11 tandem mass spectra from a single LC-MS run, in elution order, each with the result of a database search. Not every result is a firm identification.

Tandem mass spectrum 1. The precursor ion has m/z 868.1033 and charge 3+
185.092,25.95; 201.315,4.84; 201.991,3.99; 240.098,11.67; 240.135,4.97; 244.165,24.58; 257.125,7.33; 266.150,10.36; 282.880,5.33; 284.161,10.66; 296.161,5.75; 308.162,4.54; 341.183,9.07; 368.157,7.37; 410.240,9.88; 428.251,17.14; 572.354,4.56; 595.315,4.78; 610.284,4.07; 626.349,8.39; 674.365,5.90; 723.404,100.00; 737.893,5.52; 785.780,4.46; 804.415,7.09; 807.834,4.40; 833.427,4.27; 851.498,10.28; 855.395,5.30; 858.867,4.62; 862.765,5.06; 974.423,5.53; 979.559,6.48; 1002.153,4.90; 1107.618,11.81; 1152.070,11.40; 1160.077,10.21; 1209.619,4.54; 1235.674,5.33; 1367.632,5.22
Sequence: none found

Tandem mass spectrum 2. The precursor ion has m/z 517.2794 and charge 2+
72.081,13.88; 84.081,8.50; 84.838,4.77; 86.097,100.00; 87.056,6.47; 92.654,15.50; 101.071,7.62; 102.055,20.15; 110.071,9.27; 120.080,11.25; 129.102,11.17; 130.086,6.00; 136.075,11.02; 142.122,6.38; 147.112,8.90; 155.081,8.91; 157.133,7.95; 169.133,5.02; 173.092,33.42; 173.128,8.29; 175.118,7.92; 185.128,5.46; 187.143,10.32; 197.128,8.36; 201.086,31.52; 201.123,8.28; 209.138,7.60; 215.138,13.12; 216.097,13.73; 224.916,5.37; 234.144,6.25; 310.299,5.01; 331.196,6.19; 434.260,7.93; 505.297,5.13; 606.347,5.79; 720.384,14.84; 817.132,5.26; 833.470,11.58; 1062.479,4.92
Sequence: AEINTASLSK (99%)
Elemental formula: C43H76N12O17
Calculated monoisotopic mass: 1032.5451 Da
Annotation: 147.112 = y1 | 234.144 = y2 | 434.260 = y4 | 505.297 = y5 | 606.347 = y6 | 720.384 = y7 | 833.470 = y8 | 201.086 = b2 | 129.102 = y1-H2O | 130.086 = y1-NH3 | 173.092 = a2 | 173.128 = int SL-CO | 201.123 = int SL | 216.097 = int NT | 84.081 = immonium K-NH3 | 86.097 = immonium L/I | 87.056 = immonium N | 102.055 = immonium E

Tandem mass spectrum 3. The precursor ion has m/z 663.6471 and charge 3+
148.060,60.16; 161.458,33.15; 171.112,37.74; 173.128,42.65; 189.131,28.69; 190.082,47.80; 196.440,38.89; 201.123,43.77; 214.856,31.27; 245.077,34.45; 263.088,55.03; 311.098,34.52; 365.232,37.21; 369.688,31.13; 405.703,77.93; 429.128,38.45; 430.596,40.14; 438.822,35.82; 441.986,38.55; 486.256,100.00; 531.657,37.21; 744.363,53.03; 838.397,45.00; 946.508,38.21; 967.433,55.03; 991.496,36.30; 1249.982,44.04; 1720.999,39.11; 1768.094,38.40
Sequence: no peptide assigned

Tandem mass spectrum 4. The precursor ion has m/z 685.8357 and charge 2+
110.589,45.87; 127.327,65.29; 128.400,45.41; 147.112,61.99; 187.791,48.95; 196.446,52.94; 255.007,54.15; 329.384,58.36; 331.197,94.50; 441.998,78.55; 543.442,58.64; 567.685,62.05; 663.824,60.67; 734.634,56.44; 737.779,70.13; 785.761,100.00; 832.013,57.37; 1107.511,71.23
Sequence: no confident match

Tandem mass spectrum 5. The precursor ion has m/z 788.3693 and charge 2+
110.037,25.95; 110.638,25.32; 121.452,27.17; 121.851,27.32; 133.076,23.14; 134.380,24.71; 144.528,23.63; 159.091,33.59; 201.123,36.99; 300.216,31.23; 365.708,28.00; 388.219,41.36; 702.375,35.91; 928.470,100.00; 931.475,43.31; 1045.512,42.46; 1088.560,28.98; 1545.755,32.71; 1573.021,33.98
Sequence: ESWQNEEVSVSGPK (60%) / anything else (40%)
Annotation: 388.219 = y4 | 931.475 = y9 | 1045.512 = y10 | 159.091 = immonium W

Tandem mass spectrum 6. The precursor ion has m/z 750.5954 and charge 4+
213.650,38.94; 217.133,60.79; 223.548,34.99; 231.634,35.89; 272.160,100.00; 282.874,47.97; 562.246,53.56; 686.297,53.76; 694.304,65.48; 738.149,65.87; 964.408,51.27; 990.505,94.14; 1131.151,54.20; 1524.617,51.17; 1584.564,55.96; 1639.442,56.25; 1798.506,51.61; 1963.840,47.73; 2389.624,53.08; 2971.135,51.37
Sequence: unassigned

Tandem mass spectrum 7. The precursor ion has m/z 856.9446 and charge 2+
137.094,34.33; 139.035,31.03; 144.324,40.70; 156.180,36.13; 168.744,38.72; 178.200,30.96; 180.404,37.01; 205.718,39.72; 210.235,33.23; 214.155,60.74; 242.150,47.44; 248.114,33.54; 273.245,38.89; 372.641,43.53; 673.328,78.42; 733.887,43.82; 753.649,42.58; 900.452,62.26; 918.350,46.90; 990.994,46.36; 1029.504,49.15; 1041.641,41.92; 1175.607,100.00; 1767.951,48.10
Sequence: QLVTELENLPQDASR (90%)
Elemental formula: C72H121N21O27
Calculated monoisotopic mass: 1711.8741 Da
Annotation: 673.328 = y6 | 900.452 = y8 | 1029.504 = y9 | 242.150 = b2 | 214.155 = a2

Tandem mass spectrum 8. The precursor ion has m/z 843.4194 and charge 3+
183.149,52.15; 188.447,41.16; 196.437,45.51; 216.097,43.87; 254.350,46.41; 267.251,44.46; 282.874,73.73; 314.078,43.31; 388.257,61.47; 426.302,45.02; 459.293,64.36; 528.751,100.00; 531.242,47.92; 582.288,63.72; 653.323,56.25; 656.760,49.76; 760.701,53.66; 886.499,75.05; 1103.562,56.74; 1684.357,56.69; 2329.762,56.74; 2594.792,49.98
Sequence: none found

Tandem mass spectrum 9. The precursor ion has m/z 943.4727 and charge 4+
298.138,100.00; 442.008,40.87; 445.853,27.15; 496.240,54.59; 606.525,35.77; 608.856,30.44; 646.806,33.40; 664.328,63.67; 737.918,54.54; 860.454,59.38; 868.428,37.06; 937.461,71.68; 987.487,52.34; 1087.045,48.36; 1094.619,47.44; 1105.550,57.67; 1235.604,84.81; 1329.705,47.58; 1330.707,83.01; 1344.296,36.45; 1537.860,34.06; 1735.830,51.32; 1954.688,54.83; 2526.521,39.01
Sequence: unknown

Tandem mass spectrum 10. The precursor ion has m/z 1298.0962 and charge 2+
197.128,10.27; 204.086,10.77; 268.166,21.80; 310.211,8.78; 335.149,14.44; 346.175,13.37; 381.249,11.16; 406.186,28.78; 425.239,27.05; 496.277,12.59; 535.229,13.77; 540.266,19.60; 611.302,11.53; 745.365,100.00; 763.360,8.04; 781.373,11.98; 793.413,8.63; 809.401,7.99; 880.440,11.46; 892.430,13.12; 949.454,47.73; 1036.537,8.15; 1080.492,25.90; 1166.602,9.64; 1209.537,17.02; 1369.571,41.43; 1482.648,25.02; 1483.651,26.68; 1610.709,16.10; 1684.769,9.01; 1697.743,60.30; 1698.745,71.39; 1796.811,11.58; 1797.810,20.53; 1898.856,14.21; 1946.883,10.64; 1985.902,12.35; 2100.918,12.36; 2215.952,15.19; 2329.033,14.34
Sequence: no confident match

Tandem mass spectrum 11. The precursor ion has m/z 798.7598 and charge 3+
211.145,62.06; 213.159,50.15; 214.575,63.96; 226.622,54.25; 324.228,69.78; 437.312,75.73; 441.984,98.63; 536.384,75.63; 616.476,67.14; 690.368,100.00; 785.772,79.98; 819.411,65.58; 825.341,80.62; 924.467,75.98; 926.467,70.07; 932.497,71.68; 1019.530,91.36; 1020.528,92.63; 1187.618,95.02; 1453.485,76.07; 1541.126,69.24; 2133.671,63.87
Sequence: LVPLLLEDGGEAPASLETALEEK (90%)
Elemental formula: C106H176N24O38
Calculated monoisotopic mass: 2393.2577 Da
Annotation: 690.368 = y6 | 819.411 = y7 | 932.497 = y8 | 1019.530 = y9 | 1187.618 = y11 | 213.159 = b2 | 536.384 = b5 | 324.228 = int PLL | 437.312 = int PLLL | 1020.528 = y9 13C

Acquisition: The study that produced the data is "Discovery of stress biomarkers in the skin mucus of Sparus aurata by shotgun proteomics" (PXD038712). The sample analysed here came from Sparus aurata. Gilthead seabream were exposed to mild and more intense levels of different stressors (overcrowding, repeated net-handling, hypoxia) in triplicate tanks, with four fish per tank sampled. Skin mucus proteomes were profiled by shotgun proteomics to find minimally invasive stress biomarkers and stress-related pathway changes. The sample: material: skin mucus; treatment: hypoxia. Cleaved with trypsin. MS used: Q Exactive.